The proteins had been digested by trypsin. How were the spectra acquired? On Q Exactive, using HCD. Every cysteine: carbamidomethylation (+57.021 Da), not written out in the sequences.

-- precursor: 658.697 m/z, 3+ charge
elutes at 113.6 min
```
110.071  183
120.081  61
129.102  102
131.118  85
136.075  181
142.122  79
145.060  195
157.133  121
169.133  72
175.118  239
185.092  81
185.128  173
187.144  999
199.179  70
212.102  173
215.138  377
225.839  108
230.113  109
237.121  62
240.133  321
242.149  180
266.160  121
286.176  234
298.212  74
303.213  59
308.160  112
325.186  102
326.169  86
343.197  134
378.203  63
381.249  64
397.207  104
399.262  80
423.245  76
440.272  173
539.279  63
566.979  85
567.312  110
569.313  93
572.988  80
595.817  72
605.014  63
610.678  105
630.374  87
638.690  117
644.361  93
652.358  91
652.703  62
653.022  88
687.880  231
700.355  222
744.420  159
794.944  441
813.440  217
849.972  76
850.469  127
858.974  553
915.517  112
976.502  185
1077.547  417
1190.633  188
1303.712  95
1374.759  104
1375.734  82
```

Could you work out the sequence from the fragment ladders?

For the precursor at m/z 658.697 in charge state 3+, the neutral mass is 1973.069 Da.

y series, read from the C-terminus, starting from water plus a proton (19.018):
y1 175.118: +156.100 = R
y2 303.213: +128.095 = K
y3 440.272: +137.059 = H
y4 569.313: +129.041 = E
y5 700.355: +131.042 = M
y6 813.440: +113.085 = L/I
y7 976.502: +163.062 = Y
y8 1077.547: +101.045 = T
y9 1190.633: +113.086 = L/I
y10 1303.712: +113.079 = L/I
y11 1374.759: +71.047 = A
MH+ minus the last y ion: 599.32 = a stretch that the mass alone does not identify

Combined: [gap 599.32]ALLTYLMEHKR. These steps give only the mass of each gap. Leu and Ile weigh the same, so both are written L.

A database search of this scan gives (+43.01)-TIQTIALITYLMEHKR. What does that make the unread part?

Gap 599.32 -> (+43.01)-TIQTI (599.328)
Calculated mass 1973.077 Da; observed 1973.069 Da.

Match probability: 90%
Labelled peaks: [(175.118, "y1"), (303.213, "y2"), (440.272, "y3"), (569.313, "y4"), (700.355, "y5"), (813.440, "y6"), (976.502, "y7"), (1077.547, "y8"), (539.279, "y8^2"), (1190.633, "y9"), (595.817, "y9^2"), (1303.712, "y10"), (652.358, "y10^2"), (1374.759, "y11"), (687.880, "y11^2"), (744.420, "y12^2"), (794.944, "y13^2"), (858.974, "y14^2"), (572.988, "y14^3"), (915.517, "y15^2"), (610.678, "y15^3"), (145.060, "b1"), (423.245, "y3-NH3"), (849.972, "y14-H2O^2"), (850.469, "y14-NH3^2"), (240.133, "b2-H2O"), (653.022, "p-NH3^3"), (157.133, "int(IA-CO)"), (185.128, "int(IA)"), (187.144, "int(TI-CO)"), (212.102, "int(QT-H2O)"), (215.138, "int(TI)"), (230.113, "int(QT)"), (242.149, "int(IQ)"), (266.160, "int(HK)"), (286.176, "int(TIA)"), (298.212, "int(IAL)"), (325.186, "int(IQT-H2O)"), (343.197, "int(IQT)"), (378.203, "int(ITY)"), (399.262, "int(TIAL)"), (110.071, "imm(H)"), (136.075, "imm(Y)")]